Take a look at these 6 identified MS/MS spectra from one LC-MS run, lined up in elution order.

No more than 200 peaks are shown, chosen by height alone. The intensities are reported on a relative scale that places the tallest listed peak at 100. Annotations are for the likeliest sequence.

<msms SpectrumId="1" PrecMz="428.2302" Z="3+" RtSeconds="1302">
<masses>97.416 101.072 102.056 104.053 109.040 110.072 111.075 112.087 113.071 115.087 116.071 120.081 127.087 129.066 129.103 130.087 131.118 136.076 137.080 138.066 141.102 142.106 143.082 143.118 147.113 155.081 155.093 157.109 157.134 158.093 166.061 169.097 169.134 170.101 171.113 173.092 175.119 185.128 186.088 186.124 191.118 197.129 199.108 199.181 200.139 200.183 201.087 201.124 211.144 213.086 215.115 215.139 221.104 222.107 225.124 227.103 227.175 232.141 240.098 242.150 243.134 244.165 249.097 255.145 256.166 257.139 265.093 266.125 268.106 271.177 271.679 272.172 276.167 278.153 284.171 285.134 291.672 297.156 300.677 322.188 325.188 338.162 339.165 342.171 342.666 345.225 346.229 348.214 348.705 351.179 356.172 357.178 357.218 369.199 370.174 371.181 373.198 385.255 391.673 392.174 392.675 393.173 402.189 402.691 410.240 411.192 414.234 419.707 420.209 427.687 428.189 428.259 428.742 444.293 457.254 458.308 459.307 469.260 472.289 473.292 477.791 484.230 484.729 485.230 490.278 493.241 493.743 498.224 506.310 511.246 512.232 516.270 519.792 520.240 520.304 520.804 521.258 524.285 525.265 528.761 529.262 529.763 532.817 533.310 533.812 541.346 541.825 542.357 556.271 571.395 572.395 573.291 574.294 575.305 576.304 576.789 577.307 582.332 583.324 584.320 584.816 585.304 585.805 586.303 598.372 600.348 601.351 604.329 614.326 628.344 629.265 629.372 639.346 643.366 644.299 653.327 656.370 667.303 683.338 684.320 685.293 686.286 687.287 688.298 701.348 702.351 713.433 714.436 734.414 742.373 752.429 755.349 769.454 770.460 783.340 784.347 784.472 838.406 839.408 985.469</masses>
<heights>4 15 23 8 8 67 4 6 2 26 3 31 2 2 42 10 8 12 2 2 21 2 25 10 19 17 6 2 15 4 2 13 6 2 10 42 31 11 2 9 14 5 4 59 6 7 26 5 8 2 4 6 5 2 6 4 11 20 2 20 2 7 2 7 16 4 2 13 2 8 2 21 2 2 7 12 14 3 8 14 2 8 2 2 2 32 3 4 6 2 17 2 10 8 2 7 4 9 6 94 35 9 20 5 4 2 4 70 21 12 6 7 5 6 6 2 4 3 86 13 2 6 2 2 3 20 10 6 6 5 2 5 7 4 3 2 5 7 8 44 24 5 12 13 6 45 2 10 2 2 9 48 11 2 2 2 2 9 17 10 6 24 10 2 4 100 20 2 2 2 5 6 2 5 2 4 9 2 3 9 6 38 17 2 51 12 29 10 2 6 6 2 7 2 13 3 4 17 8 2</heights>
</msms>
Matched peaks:
Q immonium 101.07
H immonium 110.07
H immonium iso1 111.08
R-NH3 immonium 112.09
F immonium 120.08
y1-H2O 157.11
y1-NH3 158.09
y1 175.12
a2 199.18
a2 iso1 200.18
y2-NH3 215.12
b2 227.18
y2 232.14
b5 2+ 291.67
y6-NH3 2+ 342.67
y6 2+ 351.18
internal-AFH 356.17
internal-AFH iso1 357.18
y3 369.20
y7-NH3 2+ 411.19
y7 2+ 419.71
y7 2+ iso1 420.21
internal-IAFH 469.26
internal-AFHQ 484.23
internal-AFHQ iso1 485.23
y8 2+ 493.24
y8 2+ iso1 493.74
y4 516.27
y9 2+ 528.76
y9 2+ iso1 529.26
y9 2+ iso2 529.76
y5 573.29
y5 iso1 574.29
y5 iso2 575.31
y10-NH3 2+ 576.79
y10 2+ 585.30
y10 2+ iso1 585.81
y10 2+ iso2 586.30
y6-NH3 684.32
y6 701.35
y6 iso1 702.35
y7 838.41
y7 iso1 839.41
y8 985.47
Proposed peptides: {"IIAFHQGFHGR": "99%"}
Elemental formula: C60H87N19O13 | Calculated monoisotopic mass: 1281.6731 Da | Matched intensity: 32% | From protein: Acetylornithine/succinyldiaminopimelate aminotransferase (argD, Q7N9E5)
Probably mixed in: AAIQSLPR, 2+, precursor 428.26. Ions: b2 143.08, b3 256.17, y2 272.17, y3 385.26, y4 472.29, y5 600.35, y6 713.43, y7 784.47

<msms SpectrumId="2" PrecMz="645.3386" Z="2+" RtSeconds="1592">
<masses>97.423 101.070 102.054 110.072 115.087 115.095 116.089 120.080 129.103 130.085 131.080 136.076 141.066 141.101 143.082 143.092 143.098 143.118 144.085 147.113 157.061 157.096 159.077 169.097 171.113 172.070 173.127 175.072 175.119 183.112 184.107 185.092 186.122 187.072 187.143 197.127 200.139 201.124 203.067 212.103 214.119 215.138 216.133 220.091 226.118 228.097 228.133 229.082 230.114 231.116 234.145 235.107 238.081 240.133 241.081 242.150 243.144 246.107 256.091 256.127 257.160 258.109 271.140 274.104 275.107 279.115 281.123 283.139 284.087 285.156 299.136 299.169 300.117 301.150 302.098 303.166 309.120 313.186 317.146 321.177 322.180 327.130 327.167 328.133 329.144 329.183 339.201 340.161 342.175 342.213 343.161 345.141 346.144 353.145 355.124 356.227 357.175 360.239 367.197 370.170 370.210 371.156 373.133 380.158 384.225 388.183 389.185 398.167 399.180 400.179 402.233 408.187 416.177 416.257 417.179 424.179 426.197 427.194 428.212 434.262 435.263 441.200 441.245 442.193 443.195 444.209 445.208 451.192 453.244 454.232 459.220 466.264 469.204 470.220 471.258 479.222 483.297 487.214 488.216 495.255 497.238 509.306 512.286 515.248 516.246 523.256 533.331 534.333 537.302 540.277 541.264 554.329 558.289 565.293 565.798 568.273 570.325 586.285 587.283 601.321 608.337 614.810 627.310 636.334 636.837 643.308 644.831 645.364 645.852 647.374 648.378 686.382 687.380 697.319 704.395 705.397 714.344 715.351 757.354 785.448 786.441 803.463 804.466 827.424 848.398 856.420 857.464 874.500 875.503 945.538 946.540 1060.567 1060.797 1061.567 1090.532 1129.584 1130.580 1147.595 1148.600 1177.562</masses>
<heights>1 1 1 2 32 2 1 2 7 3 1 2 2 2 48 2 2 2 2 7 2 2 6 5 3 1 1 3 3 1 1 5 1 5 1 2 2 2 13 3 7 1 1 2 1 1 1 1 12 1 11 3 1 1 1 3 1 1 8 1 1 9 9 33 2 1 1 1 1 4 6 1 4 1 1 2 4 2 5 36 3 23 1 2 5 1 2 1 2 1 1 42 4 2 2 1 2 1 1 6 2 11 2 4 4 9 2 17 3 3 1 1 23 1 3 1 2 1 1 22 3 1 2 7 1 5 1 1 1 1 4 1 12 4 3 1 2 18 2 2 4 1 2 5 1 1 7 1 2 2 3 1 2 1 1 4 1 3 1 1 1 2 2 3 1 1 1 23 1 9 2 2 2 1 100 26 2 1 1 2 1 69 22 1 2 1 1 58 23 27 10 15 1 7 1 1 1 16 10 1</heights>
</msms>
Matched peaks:
a2 115.09
a2 iso1 116.09
y1-H2O 129.10
y1-NH3 130.09
internal-AS-CO 131.08
internal-AS-H2O 141.07
b2 143.08
internal-AV-CO 143.12
y1 147.11
internal-SS-H2O 157.06
internal-VG 157.10
internal-AS 159.08
internal-AV 171.11
internal-GN 172.07
internal-LS-CO 173.13
internal-SS 175.07
internal-LS-H2O 183.11
internal-NV-CO 186.12
internal-DA 187.07
internal-LS 201.12
internal-SD 203.07
b3-H2O 212.10
internal-NV 214.12
y2-H2O 216.13
internal-AVG 228.13
b3 230.11
b3 iso1 231.12
y2 234.15
internal-AAV 242.15
internal-ASD-H2O 256.09
internal-DAA 258.11
internal-VGN 271.14
internal-ASD 274.10
internal-ASD iso1 275.11
internal-AAVG 299.17
y3-H2O 303.17
a4 317.15
y3 321.18
y3 iso1 322.18
b4-H2O 327.13
b4-H2O iso1 328.13
internal-AVGN 342.18
b4 345.14
b4 iso1 346.14
internal-DAAV 357.18
internal-VGNV 370.21
internal-GNVL 384.23
a5 388.18
a5 iso1 389.19
b5-H2O 398.17
y8 2+ 402.23
b5 416.18
y4-H2O 416.26
b5 iso1 417.18
y4 434.26
y4 iso1 435.26
a6 459.22
b6-H2O 469.20
b6 487.21
b6 iso1 488.22
y5 533.33
y5 iso1 534.33
a7 558.29
y12-H2O 2+ 565.29
y12-H2O 2+ iso1 565.80
b7-H2O 568.27
b7 586.29
b7 iso1 587.28
prec-H2O 2+ 636.33
prec-H2O 2+ iso1 636.84
b8 643.31
y6 647.37
y6 iso1 648.38
y7-H2O 686.38
y7-H2O iso1 687.38
y7 704.40
y7 iso1 705.40
b9 757.35
y8-H2O 785.45
y8-NH3 786.44
y8 803.46
y8 iso1 804.47
b10 856.42
y9 874.50
y9 iso1 875.50
y10 945.54
y10 iso1 946.54
y11 1060.57
y11 iso1 1061.57
y12-H2O 1129.58
y12-H2O iso1 1130.58
y12 1147.60
y12 iso1 1148.60
Proposed peptides: {"AASDAAVGNVLSSK": "99%"}
Elemental formula: C53H92N16O21 | Calculated monoisotopic mass: 1288.6623 Da | Matched intensity: 80% | From protein: Uncharacterized protein (GPY51_20150, A0A6L9JQH0)

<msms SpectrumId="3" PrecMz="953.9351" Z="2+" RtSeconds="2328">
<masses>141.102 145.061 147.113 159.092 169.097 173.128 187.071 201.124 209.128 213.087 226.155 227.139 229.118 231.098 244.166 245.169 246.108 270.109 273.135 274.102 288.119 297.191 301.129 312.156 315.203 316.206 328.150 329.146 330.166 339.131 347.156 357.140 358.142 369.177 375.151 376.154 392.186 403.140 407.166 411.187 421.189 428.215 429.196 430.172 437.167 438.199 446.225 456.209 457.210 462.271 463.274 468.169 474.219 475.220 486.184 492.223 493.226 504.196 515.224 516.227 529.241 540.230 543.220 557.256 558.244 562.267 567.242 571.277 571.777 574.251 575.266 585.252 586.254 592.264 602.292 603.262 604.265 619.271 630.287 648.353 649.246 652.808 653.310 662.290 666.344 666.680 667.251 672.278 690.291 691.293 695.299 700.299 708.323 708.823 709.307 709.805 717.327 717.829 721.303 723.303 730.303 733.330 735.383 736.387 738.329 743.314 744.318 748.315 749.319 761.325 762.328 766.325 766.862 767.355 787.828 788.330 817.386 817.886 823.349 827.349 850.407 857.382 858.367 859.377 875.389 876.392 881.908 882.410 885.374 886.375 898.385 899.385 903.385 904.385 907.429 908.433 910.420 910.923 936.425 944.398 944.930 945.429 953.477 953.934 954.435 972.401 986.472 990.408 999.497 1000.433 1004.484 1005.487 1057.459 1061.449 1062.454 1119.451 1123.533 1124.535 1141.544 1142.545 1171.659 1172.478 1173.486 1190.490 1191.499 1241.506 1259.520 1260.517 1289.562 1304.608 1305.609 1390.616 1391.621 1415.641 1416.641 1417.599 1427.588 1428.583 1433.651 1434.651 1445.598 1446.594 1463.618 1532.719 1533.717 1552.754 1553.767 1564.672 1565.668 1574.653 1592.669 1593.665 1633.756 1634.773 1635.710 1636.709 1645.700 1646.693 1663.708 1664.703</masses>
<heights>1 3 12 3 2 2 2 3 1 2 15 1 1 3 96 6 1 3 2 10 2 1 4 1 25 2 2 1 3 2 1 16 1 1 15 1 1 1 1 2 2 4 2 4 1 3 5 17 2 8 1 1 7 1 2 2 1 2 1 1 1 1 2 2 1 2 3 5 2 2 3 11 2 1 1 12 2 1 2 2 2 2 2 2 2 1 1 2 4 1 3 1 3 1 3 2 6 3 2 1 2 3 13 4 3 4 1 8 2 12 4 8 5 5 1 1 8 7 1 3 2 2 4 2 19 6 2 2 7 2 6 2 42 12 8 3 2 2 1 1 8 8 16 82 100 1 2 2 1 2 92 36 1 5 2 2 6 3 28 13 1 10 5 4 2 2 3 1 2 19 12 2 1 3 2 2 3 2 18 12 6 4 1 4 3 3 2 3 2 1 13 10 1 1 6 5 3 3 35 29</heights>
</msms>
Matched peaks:
internal-AP-CO 141.10
b2 145.06
y1 147.11
W immonium 159.09
internal-AP 169.10
internal-TV-CO 173.13
internal-GE 187.07
internal-TV 201.12
internal-ET-H2O 213.09
y2-H2O 226.16
y2-NH3 227.14
internal-VE 229.12
internal-ET 231.10
y2 244.17
y2 iso1 245.17
a3 246.11
internal-PGD 270.11
internal-YH-CO 273.14
b3 274.10
internal-GET 288.12
y3-H2O 297.19
internal-YH 301.13
internal-ETV-H2O 312.16
y3 315.20
y3 iso1 316.21
internal-ETV 330.17
a4 347.16
b4-H2O 357.14
b4-H2O iso1 358.14
b4 375.15
b4 iso1 376.15
internal-VEY 392.19
internal-HPGD 407.17
internal-SWF 421.19
internal-EYH 430.17
a5 446.23
b5-H2O 456.21
b5-H2O iso1 457.21
y4 462.27
y4 iso1 463.27
b5 474.22
b5 iso1 475.22
internal-SWFA 492.22
internal-TVEY 493.23
internal-VEYH 529.24
internal-PGDSW 543.22
y10-H2O 2+ 562.27
y10 2+ 571.28
y10 2+ iso1 571.78
a6 575.27
b6-H2O 585.25
b6-H2O iso1 586.25
b6 603.26
b6 iso1 604.27
y5 648.35
y11 2+ 652.81
y11 2+ iso1 653.31
internal-PGDSWF 690.29
internal-PGDSWF iso1 691.29
y12-H2O 2+ 708.32
y12-H2O 2+ iso1 708.82
y12 2+ 717.33
y12 2+ iso1 717.83
b13 2+ 723.30
y6 735.38
y6 iso1 736.39
a7 738.33
b7-H2O 748.32
b7-H2O iso1 749.32
b7 766.33
y13 2+ 766.86
y13 2+ iso1 767.36
b14-H2O 2+ 787.83
b14-H2O 2+ iso1 788.33
y14 2+ 817.39
y14 2+ iso1 817.89
b15-H2O 2+ 823.35
y7 850.41
a8 875.39
a8 iso1 876.39
y15 2+ 881.91
y15 2+ iso1 882.41
b8-H2O 885.37
b8-H2O iso1 886.38
b8 903.39
b8 iso1 904.39
y8 907.43
y8 iso1 908.43
y16 2+ 910.42
y16 2+ iso1 910.92
prec-H2O 2+ 944.93
prec-H2O 2+ iso1 945.43
prec 2+ 953.93
prec 2+ iso1 954.44
y9-H2O 986.47
b9 1000.43
y9 1004.48
y9 iso1 1005.49
b10 1057.46
y10-H2O 1123.53
y10-H2O iso1 1124.54
y10 1141.54
y10 iso1 1142.55
b11 1172.48
b11 iso1 1173.49
b12-H2O 1241.51
b12 1259.52
b12 iso1 1260.52
y11 1304.61
y11 iso1 1305.61
y12-H2O 1415.64
y12-H2O iso1 1416.64
a13 1417.60
b13-H2O 1427.59
b13-H2O iso1 1428.58
y12 1433.65
y12 iso1 1434.65
b13 1445.60
b13 iso1 1446.59
y13 1532.72
y13 iso1 1533.72
a14 1564.67
a14 iso1 1565.67
b14-H2O 1574.65
b14 1592.67
b14 iso1 1593.67
y14 1633.76
y14 iso1 1634.77
a15 1635.71
a15 iso1 1636.71
b15-H2O 1645.70
b15-H2O iso1 1646.69
b15 1663.71
b15 iso1 1664.70
Proposed peptides: {"SGETVEYHPGDSWFAPK": "99%"}
Elemental formula: C87H119N21O28 | Calculated monoisotopic mass: 1905.8533 Da | Matched intensity: 88% | From protein: DUF861 domain-containing protein (GPY51_15605, A0A6L9JRA9)

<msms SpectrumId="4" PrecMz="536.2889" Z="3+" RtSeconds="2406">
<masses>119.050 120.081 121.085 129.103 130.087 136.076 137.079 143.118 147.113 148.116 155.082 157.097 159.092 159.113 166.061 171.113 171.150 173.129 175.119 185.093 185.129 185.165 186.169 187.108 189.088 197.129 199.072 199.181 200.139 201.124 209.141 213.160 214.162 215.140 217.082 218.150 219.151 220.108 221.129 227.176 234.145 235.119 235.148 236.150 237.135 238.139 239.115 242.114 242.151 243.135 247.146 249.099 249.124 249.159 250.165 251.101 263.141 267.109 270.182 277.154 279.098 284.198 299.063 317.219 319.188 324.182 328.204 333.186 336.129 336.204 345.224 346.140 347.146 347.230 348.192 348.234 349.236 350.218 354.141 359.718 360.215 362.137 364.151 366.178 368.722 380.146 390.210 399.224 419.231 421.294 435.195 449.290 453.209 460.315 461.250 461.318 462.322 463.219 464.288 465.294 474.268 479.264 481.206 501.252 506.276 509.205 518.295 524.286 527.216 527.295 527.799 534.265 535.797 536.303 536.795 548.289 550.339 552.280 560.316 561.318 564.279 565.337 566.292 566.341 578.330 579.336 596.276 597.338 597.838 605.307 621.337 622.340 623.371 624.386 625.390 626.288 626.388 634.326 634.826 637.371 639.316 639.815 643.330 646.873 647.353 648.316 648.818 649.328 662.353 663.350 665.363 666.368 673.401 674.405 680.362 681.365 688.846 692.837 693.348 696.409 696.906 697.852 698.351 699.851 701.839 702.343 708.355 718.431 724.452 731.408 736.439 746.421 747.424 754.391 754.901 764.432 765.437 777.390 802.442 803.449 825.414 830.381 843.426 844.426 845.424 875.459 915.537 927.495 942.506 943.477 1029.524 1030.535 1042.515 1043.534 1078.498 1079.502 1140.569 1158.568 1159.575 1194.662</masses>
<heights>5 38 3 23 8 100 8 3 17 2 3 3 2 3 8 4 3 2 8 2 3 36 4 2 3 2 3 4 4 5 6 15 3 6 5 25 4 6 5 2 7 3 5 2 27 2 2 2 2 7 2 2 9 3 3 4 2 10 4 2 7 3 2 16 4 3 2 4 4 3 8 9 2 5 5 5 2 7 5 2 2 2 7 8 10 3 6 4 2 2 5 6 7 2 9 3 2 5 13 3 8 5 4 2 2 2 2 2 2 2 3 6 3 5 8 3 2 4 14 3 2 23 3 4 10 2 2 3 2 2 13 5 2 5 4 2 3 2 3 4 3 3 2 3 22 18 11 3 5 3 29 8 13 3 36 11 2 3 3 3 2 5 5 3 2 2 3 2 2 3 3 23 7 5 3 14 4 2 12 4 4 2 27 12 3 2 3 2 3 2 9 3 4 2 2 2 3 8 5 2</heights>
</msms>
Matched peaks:
F immonium 120.08
F immonium iso1 121.09
y1-H2O 129.10
y1-NH3 130.09
Y immonium 136.08
Y immonium iso1 137.08
internal-VA-CO 143.12
y1 147.11
y1 iso1 148.12
y3 2+ 159.11
internal-VA 171.11
a2 185.17
a2 iso1 186.17
internal-SV 187.11
internal-ES-CO 189.09
internal-ES-H2O 199.07
y2-H2O 200.14
y2-NH3 201.12
b2 213.16
b2 iso1 214.16
internal-ES 217.08
y2 218.15
internal-FV-CO 219.15
internal-TF-CO 221.13
internal-VY-CO 235.15
internal-HE-CO 239.12
internal-FV 247.15
internal-HE-H2O 249.10
internal-TF 249.12
internal-YD-CO 251.10
internal-VY 263.14
internal-HE 267.11
internal-YD 279.10
y3 317.22
b6-H2O 2+ 324.18
b6 2+ 333.19
internal-HES-H2O 336.13
internal-DTF-H2O 346.14
internal-DTF-H2O iso1 347.15
internal-TFV 348.19
internal-LVH 350.22
internal-HES 354.14
internal-YDT-H2O 362.14
internal-DTF 364.15
internal-VHE 366.18
internal-YDT 380.15
internal-TFVA 419.23
a4 421.29
b4 449.29
internal-VHES 453.21
internal-DTFV 463.22
y4 464.29
y4 iso1 465.29
internal-LVHE 479.26
internal-YDTF 527.22
a5 550.34
b5-H2O 560.32
b5-H2O iso1 561.32
y5 565.34
y5 iso1 566.34
b5 578.33
b5 iso1 579.34
a6 637.37
y11-H2O 2+ 639.32
y11-H2O 2+ iso1 639.82
b6-H2O 647.35
y11 2+ 648.32
y11 2+ iso1 648.82
y11 2+ iso2 649.33
y6-H2O 662.35
y6-H2O iso1 663.35
b6 665.36
b6 iso1 666.37
y6 680.36
y6 iso1 681.37
y12-H2O 2+ 688.85
y12 2+ 697.85
y12 2+ iso1 698.35
a7 736.44
b7-H2O 746.42
b7-H2O iso1 747.42
y13 2+ 754.39
y13 2+ iso1 754.90
b7 764.43
b7 iso1 765.44
y7-H2O 825.41
y7 843.43
y7 iso1 844.43
y7 iso2 845.42
b8 927.50
y9 1029.52
y9 iso1 1030.54
b9 1042.52
b9 iso1 1043.53
y10-H2O 1140.57
y10 1158.57
y10 iso1 1159.58
Proposed peptides: {"VLVHESVYDTFVAK": "99%"}
Elemental formula: C75H115N17O22 | Calculated monoisotopic mass: 1605.8403 Da | Matched intensity: 68% | From protein: Salicylaldehyde dehydrogenase (GPY51_03970, A0A6L9JIT4)
Probably mixed in: VHVMSHALHYGTSVFEGIR, 4+, precursor 535.78. Ions: y1 175.12, b2 237.14, b3 336.20, y3 345.22, y4 474.27, y5 621.34, b8 875.46

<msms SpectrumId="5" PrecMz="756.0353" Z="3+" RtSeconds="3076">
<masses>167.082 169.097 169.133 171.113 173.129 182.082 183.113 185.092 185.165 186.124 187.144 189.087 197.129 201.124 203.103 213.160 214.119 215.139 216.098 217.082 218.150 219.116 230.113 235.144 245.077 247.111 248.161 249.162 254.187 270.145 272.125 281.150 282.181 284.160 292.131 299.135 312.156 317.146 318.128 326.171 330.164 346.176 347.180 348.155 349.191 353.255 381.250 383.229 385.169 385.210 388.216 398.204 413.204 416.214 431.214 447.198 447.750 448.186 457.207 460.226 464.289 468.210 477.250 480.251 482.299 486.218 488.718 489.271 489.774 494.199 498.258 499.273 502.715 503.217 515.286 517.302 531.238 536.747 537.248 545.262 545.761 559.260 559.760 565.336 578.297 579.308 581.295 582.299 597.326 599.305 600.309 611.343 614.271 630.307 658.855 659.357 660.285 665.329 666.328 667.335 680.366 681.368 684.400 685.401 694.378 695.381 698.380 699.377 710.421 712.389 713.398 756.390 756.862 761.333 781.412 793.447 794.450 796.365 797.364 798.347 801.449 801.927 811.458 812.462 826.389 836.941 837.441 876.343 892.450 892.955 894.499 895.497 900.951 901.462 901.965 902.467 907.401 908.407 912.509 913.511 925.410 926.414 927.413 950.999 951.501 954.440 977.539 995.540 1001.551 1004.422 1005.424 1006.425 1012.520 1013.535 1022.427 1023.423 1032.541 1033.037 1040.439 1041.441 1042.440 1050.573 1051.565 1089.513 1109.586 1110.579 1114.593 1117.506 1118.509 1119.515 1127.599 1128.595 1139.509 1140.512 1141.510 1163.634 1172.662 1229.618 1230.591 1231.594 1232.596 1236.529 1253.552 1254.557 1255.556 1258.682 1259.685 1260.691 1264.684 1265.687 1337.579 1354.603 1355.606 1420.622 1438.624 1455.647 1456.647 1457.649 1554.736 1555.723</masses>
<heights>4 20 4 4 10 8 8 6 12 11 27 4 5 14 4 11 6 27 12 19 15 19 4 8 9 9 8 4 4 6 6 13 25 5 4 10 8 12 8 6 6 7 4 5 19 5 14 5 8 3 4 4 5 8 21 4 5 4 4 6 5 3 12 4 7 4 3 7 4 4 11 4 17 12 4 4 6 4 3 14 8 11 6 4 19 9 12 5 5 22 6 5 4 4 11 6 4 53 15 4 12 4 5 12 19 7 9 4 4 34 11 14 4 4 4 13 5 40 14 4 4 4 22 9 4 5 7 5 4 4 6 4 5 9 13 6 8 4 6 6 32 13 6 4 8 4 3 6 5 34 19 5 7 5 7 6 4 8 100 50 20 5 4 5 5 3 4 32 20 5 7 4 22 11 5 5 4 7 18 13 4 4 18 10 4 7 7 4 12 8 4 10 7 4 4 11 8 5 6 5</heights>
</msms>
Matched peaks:
internal-PA 169.10
internal-TT-H2O 185.09
internal-IV-CO 185.17
internal-NV-CO 186.12
a2 187.14
internal-ST 189.09
b2-H2O 197.13
y2-NH3 201.12
internal-TT 203.10
internal-IV 213.16
internal-NV 214.12
b2 215.14
internal-TN 216.10
internal-TD 217.08
y2 218.15
internal-TQ 230.11
internal-DE 245.08
internal-TPA 270.15
internal-PAI 282.18
internal-TTN-H2O 299.14
b3-H2O 312.16
internal-TTN 317.15
internal-TDT 318.13
b3 330.16
y3 349.19
internal-PAIV 381.25
internal-TPAI 383.23
internal-DTPA 385.17
b4-H2O 413.20
internal-VTTN 416.21
b4 431.21
internal-MSTQ 448.19
y4-NH3 460.23
y4 477.25
internal-PAIVT 482.30
y5 578.30
y5 iso1 579.31
b6-H2O 581.30
b6-H2O iso1 582.30
b6 599.31
b6 iso1 600.31
y6 665.33
y6 iso1 666.33
y6 iso2 667.34
a7 684.40
b7-H2O 694.38
b7-H2O iso1 695.38
b7 712.39
b7 iso1 713.40
b8-H2O 793.45
b8-H2O iso1 794.45
y7 796.37
y7 iso1 797.36
b8 811.46
b8 iso1 812.46
b9-H2O 894.50
b9-H2O iso1 895.50
y8-H2O 907.40
y8-H2O iso1 908.41
b9 912.51
b9 iso1 913.51
y8 925.41
y8 iso1 926.41
y8 iso2 927.41
b10-H2O 995.54
y9-H2O 1022.43
y9-H2O iso1 1023.42
y9 1040.44
y9 iso1 1041.44
y9 iso2 1042.44
b11-H2O 1109.59
b11-H2O iso1 1110.58
b11 1127.60
b11 iso1 1128.60
y10 1139.51
y10 iso1 1140.51
y10 iso2 1141.51
y11-NH3 1236.53
y11 1253.55
y11 iso1 1254.56
y11 iso2 1255.56
y12-NH3 1337.58
y12 1354.60
y12 iso1 1355.61
y13-NH3 1438.62
y13 1455.65
y13 iso1 1456.65
y13 iso2 1457.65
Proposed peptides: {"LTDTPAIVTTNVDEMSTQMAK": "99%"}
Elemental formula: C94H160N24O36S2 | Calculated monoisotopic mass: 2265.0868 Da | Matched intensity: 59% | From protein: Chaperone protein HtpG (htpG, Q7N0P4)

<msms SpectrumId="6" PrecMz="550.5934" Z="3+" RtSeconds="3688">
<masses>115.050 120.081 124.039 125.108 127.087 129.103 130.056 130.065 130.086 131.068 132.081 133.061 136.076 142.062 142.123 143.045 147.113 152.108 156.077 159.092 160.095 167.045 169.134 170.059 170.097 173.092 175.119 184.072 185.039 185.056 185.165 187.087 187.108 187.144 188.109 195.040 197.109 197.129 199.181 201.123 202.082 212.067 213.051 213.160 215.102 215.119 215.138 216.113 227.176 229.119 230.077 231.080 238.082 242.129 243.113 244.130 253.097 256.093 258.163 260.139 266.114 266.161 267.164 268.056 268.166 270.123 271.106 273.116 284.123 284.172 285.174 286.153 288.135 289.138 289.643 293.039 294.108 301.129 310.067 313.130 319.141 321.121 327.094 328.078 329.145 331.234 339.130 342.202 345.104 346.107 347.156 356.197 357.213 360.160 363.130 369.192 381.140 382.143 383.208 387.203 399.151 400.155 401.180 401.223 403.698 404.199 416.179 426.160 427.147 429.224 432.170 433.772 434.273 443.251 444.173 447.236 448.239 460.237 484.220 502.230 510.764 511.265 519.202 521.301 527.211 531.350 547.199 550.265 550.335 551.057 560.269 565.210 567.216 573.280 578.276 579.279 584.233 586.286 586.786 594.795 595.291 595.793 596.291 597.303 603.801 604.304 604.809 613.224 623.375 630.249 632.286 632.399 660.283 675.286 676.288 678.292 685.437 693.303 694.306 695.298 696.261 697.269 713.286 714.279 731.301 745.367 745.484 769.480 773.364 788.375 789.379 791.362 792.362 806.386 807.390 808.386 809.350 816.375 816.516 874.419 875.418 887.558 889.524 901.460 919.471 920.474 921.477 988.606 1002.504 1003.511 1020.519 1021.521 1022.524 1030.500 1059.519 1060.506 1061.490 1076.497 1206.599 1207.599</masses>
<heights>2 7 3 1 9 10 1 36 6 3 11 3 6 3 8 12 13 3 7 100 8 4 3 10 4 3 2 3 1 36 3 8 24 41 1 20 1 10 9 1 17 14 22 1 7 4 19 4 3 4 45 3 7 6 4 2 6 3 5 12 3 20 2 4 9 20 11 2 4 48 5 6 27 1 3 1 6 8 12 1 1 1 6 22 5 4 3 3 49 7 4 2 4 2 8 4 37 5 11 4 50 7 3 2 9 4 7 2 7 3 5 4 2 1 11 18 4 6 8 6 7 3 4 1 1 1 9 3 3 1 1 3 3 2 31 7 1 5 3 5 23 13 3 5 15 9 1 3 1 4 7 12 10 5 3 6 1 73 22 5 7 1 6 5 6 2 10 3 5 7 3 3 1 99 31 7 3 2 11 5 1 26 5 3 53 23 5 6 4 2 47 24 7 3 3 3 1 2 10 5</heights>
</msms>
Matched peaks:
y1-H2O 129.10
y1-NH3 130.09
Y immonium 136.08
y1 147.11
W immonium 159.09
W immonium iso1 160.10
internal-DV-CO 187.11
internal-TI-CO 187.14
internal-DV-CO iso1 188.11
internal-TI-H2O 197.13
internal-II-CO 199.18
internal-ID-CO 201.12
a2 202.08
b2-H2O 212.07
b2-NH3 213.05
internal-DV 215.10
internal-TI 215.14
internal-II 227.18
internal-ID 229.12
b2 230.08
b2 iso1 231.08
internal-VW-CO 258.16
internal-WT-CO 260.14
y2-H2O 266.16
y2-H2O iso1 267.16
internal-WT-H2O 270.12
y2 284.17
y2 iso1 285.17
internal-VW 286.15
internal-WT 288.14
internal-WT iso1 289.14
y4 2+ 289.64
internal-YH 301.13
b3-H2O 327.09
b3-NH3 328.08
internal-NDV 329.15
internal-IID 342.20
b3 345.10
b3 iso1 346.11
y5 2+ 347.16
internal-IDM 360.16
internal-VWT-H2O 369.19
internal-WTI-H2O 383.21
internal-VWT 387.20
internal-DVW 401.18
internal-WTI 401.22
y6 2+ 403.70
y6 2+ iso1 404.20
a4 416.18
b4-H2O 426.16
b4-NH3 427.15
y3-H2O 429.22
internal-MYH 432.17
internal-TIID 443.25
b4 444.17
y3 447.24
y3 iso1 448.24
y7 2+ 460.24
internal-DVWT 502.23
y8 2+ 510.76
y8 2+ iso1 511.27
internal-DMYH 547.20
y4-H2O 560.27
y4 578.28
y4 iso1 579.28
y9-H2O 2+ 594.80
y9-NH3 2+ 595.29
y9-NH3 2+ iso1 595.79
y9-NH3 2+ iso2 596.29
y9 2+ 603.80
y9 2+ iso1 604.30
y9 2+ iso2 604.81
b5-NH3 613.22
b5 630.25
y5-H2O 675.29
y5-H2O iso1 676.29
y5 693.30
y5 iso1 694.31
y5 iso2 695.30
b6-H2O 713.29
b6-NH3 714.28
b6 731.30
y6-H2O 788.38
y6-H2O iso1 789.38
y6 806.39
y6 iso1 807.39
y6 iso2 808.39
y7-H2O 901.46
y7 919.47
y7 iso1 920.47
y7 iso2 921.48
y8-H2O 1002.50
y8-H2O iso1 1003.51
y8 1020.52
y8 iso1 1021.52
y8 iso2 1022.52
y9 1206.60
y9 iso1 1207.60
Proposed peptides: {"DNDVWTIIDMYHK": "99%"}
Elemental formula: C74H108N18O23S | Calculated monoisotopic mass: 1648.7555 Da | Matched intensity: 68% | From protein: J domain-containing protein (GPY51_04190, A0A6L9JGD0)

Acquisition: Source organism: Photorhabdus laumondii. Protease: trypsin. MS used: Q Exactive.